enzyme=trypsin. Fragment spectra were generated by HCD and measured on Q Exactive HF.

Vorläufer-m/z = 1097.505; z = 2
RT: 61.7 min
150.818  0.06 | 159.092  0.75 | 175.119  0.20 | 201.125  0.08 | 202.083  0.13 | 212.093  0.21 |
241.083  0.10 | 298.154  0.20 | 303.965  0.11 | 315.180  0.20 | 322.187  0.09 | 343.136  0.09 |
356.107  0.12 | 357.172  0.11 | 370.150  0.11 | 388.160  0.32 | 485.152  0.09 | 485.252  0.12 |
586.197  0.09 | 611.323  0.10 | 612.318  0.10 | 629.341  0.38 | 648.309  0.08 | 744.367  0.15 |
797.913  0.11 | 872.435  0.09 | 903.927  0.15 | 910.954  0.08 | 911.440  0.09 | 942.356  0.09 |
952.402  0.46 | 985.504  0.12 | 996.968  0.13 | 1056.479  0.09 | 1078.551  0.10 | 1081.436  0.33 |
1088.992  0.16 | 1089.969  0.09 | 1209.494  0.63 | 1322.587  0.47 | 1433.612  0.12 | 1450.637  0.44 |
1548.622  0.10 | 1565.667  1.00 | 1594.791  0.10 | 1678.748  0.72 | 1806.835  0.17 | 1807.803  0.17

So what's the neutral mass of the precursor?
2192.995 Da, found by subtracting 1.00728 from the m/z and multiplying the difference by 2.

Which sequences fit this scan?
NSWKIDQLQEGC(cam)SYYFR
Conf.: almost certain, 99%

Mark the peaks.
imm W 159.092
y1 175.119
b2 202.083
int WK 315.180
y2 322.187
b3-H2O 370.150
b3 388.160
y3 485.252
b5-H2O 611.323
b5-NH3 612.318
b5 629.341
y4 648.309
b6 744.367
b7 872.435
y14 2+ 903.927
y7 952.402
b8 985.504
y15 2+ 996.968
y8 1081.436
precursor-NH3 2+ 1088.992
y9 1209.494
y10 1322.587
y11-NH3 1433.612
y11 1450.637
y12-NH3 1548.622
y12 1565.667
y13 1678.748
y14 1806.835

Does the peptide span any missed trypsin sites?
Uncut after K4; total 1.

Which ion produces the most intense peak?
m/z 1565.667 represents y12, namely the last 12 residues (DQLQEGCSYYFR), charge 1+.

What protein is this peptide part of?
Titin (Ttn, A2ASS6), residues 24879 to 24895 (not unique: other genes encoding it, 1).